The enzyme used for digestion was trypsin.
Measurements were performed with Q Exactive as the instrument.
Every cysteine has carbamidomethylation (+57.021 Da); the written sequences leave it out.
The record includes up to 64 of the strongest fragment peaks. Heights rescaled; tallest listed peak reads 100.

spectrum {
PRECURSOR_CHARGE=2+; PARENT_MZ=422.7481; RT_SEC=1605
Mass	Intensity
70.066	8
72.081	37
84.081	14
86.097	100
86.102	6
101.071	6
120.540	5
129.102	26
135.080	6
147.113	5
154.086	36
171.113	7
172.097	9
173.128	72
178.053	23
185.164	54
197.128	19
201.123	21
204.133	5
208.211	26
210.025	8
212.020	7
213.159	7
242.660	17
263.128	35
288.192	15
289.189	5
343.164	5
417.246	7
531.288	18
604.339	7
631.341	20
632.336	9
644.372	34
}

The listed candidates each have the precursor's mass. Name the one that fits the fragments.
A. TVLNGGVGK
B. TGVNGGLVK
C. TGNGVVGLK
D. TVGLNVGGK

It's A: TVLNGGVGK. Matched ions (b and y): 6 for A, 1 for B, 1 for C and 4 for D.

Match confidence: 0.99
Assignments: 72.08: V immonium | 84.08: K-NH3 immonium | 86.10: L/I immonium | 129.10: y(1)-H2O | 147.11: y(1) | 173.13: a(2) | 185.16: int(VL-CO) | 201.12: b(2) | 204.13: y(2) | 213.16: int(VL) | 417.25: y(5) | 531.29: y(6) | 644.37: y(7)